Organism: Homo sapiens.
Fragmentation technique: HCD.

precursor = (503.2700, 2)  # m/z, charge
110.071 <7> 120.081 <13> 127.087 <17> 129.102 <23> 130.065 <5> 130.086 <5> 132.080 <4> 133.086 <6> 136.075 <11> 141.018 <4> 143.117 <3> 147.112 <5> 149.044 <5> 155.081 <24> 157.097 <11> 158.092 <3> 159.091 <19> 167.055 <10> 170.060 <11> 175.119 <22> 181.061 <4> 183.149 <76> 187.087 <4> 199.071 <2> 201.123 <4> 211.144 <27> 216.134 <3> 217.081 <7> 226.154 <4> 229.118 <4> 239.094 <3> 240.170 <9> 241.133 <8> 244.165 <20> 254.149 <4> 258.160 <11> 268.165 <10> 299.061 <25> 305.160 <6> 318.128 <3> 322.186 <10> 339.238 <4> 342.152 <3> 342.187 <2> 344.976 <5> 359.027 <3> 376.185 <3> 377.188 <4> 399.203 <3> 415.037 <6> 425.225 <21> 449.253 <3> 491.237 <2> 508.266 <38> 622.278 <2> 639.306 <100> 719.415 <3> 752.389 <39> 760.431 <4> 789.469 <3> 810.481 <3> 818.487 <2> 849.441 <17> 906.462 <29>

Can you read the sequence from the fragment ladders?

From precursor m/z 503.2700 and charge 2+, the neutral mass comes to 1004.525 Da.

Here is the y series, read from the C-terminus and starting from water plus a proton (19.018):
y1 175.119: +156.101 = R
y2 322.186: +147.067 = F
y3 508.266: +186.080 = W
y4 639.306: +131.040 = M
y5 752.389: +113.083 = L/I
y6 849.441: +97.052 = P
y7 906.462: +57.021 = G
Beyond the last y ion, up to the whole peptide (MH+): 99.07 = V

The b series is read from the N-terminus and starts from a proton (1.007):
b? 157.097: +156.090 = a gap that may be R, or G + V (this step gives no order)
b? 254.149: +97.052 = P

The matched sequence, VGPIMWFR, has a theoretical mass of 1004.527 Da. The steps do not tell L from I, so the letters chosen there are not shown by the ladders.

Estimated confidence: 99%
Ions assigned: y(1) 175.119 | y(2) 322.186 | y(3) 508.266 | y(4) 639.306 | y(5) 752.389 | y(6) 849.441 | y(6)++ 425.225 | y(7) 906.462 | b(2) 157.097 | b(3) 254.149 | y(1)-NH3 158.092 | y(2)-NH3 305.160 | y(3)-NH3 491.237 | y(4)-NH3 622.278 | a(2) 129.102 | a(3) 226.154 | GP-CO internal 127.087 | GP internal 155.081 | PI-CO internal 183.149 | PI internal 211.144 | GPI internal 268.165 | MW internal 318.128 | GPIM internal 399.203 | Imm-F 120.081 | Imm-W 159.091